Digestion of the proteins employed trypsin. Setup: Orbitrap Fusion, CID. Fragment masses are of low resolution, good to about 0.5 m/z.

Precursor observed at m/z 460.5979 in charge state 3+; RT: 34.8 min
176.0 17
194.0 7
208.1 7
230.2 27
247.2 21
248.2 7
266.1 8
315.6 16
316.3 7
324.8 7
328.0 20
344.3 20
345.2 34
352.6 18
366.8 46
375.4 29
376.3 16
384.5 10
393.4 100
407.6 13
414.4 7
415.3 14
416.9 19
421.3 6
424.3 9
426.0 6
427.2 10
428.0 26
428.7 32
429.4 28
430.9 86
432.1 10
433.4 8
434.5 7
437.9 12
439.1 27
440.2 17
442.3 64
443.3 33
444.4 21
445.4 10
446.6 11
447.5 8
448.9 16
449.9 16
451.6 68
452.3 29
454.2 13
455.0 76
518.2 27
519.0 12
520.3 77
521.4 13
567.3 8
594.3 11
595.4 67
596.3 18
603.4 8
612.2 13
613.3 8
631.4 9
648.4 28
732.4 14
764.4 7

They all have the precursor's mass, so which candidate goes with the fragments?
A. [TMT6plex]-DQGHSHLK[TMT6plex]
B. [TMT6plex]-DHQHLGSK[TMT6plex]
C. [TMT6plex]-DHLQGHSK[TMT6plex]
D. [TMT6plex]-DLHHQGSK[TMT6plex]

The peptide is [TMT6plex]-DLHHQGSK[TMT6plex] (D).

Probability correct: 95%
Fragment matches: 520.3 y(3) +GSK[TMT6plex], 648.4 y(4) +Q, 324.8 y(4) 2+, 393.4 y(5) 2+ +H, 518.2 y(7) 2+ +LH, 345.2 b(1) +[TMT6plex]-D, 595.4 b(3) +LH, 732.4 b(4) +H, 366.8 b(4) 2+, 430.9 b(5) 2+ +Q, 567.3 a(3), 455.0 precursor-H2O 3+, 521.4 y(3) M+1, 596.3 b(3) M+1